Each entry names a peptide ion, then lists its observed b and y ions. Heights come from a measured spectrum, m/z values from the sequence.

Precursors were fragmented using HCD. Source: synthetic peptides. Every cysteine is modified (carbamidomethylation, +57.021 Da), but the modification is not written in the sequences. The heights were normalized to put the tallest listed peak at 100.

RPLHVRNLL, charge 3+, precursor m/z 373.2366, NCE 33
132.102 25 y1
245.186 2 y2
252.656 19 b4(2+)
254.161 34 b2
302.190 3 b5(2+)
359.229 4 y3
367.245 81 b3
376.232 12 y6(2+)
380.240 36 b6(2+)
437.262 100 b7(2+)
493.804 6 b8(2+)
504.304 30 b4
515.330 32 y4
603.373 7 b5
614.398 69 y5
751.457 17 y6
864.541 2 y7
961.594 3 y8

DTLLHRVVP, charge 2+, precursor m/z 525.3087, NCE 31
116.071 74 y1
215.139 18 y2
217.082 24 b2
304.187 12 y5(2+)
330.166 17 b3
360.729 26 y6(2+)
368.709 53 b6(2+)
418.243 100 b7(2+)
467.777 85 b8(2+)
470.309 16 y4
607.367 88 y5
720.452 71 y6
736.410 20 b6
833.536 32 y7
835.478 25 b7
934.547 50 b8

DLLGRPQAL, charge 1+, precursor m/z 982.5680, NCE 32
132.102 3 y1
229.118 11 b2
331.198 2 y3
342.202 5 b3
399.224 3 b4
428.250 53 y4
555.325 66 b5
584.352 8 y5
641.373 3 y6
754.457 9 y7
780.436 2 b7
851.473 8 b8
867.541 100 y8

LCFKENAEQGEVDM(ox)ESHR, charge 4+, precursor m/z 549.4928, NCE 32
175.119 55 y1
200.109 7 y3(2+)
274.122 83 b2
312.178 23 y2
338.148 29 y5(2+)
395.661 46 y6(2+)
399.210 60 y3
401.840 3 y10(3+)
421.190 13 b3
432.208 8 b7(2+)
445.195 55 y7(2+)
496.729 13 b8(2+)
509.717 13 y8(2+)
528.253 59 y4
538.227 96 y9(2+)
549.285 100 b4
560.758 6 b9(2+)
589.269 7 b10(2+)
592.260 22 y15(3+)
641.283 52 y16(3+)
653.790 8 b11(2+)
666.778 14 y11(2+)
675.288 39 y5
678.328 8 b5
694.627 48 y17(3+)
702.296 14 y12(2+)
703.324 8 b12(2+)
759.318 9 y13(2+)
790.315 91 y6
823.839 20 y14(2+)
834.356 2 b14(2+)
863.408 29 b7
887.887 4 y15(2+)
889.383 38 y7
992.451 11 b8
1018.426 11 y8
1075.447 27 y9
1203.506 3 y10

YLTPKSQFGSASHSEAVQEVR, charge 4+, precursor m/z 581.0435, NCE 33
175.119 16 y1
266.148 2 y4(2+)
274.187 42 y2
277.155 57 b2
378.202 13 b3
403.230 9 y3
527.767 23 y9(2+)
531.289 28 y4
571.283 14 y10(2+)
606.802 7 y11(2+)
616.306 33 y17(3+)
630.357 17 y5
648.657 88 y18(3+)
650.318 15 y12(2+)
678.829 40 y13(2+)
682.340 100 y19(3+)
683.329 20 b19(3+)
701.394 27 y6
720.034 7 y20(3+)
752.363 27 y14(2+)
816.392 8 y15(2+)
818.441 4 b7
830.437 24 y7
859.908 46 y16(2+)
917.469 49 y8
923.956 13 y17(2+)
972.482 8 y18(2+)
1054.528 7 y9
1141.560 5 y10
1212.597 2 y11
1356.650 2 y13
1503.719 1 y14

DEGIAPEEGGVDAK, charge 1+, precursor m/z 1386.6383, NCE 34
147.113 6 y1
218.150 28 y2
245.077 12 b2
302.098 45 b3
333.177 25 y3
415.182 23 b4
432.245 10 y4
486.219 15 b5
489.267 27 y5
546.288 74 y6
583.272 3 b6
675.331 38 y7
712.315 3 b7
804.373 6 y8
841.357 3 b8
898.379 1 b9
901.426 100 y9
972.463 25 y10
1054.469 2 b11
1142.569 3 y12
1169.496 1 b12